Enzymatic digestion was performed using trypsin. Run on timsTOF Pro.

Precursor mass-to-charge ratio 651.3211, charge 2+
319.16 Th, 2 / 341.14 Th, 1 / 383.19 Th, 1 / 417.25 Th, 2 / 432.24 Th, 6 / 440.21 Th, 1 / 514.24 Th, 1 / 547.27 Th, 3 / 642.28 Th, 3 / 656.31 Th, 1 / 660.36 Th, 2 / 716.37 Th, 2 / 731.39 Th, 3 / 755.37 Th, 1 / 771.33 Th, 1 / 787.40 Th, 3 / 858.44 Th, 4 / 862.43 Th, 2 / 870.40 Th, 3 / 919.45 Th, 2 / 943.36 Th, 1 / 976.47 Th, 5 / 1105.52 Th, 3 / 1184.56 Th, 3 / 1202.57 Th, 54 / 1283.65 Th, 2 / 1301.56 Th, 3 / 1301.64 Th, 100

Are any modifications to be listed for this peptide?
Negative.

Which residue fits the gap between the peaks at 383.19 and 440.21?
The gap amounts to 57.02; the matching residue is glycine (G) at residue mass 57.02.

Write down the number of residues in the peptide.
Residues: 13.

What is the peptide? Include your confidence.
VPEGGMAIDIGDK, near certain, 99%

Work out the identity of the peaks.
1301.64: precursor+
1202.57: y12+
432.24: y4+
976.47: y10+
1184.56: y12-H2O+
731.39: y7+
1105.52: y11+
870.40: b9+
547.27: y5+
642.28: b7+
919.45: y9+
660.36: y6+
862.43: y8+
319.16: y3+
341.14: internal PEGG
755.37: b8+
383.19: b4+
440.21: b5+

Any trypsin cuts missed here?
No missed sites.

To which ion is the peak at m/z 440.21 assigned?
The peak at m/z 440.21 comes from b5+, that is, the first 5 residues (VPEGG), charge 1+.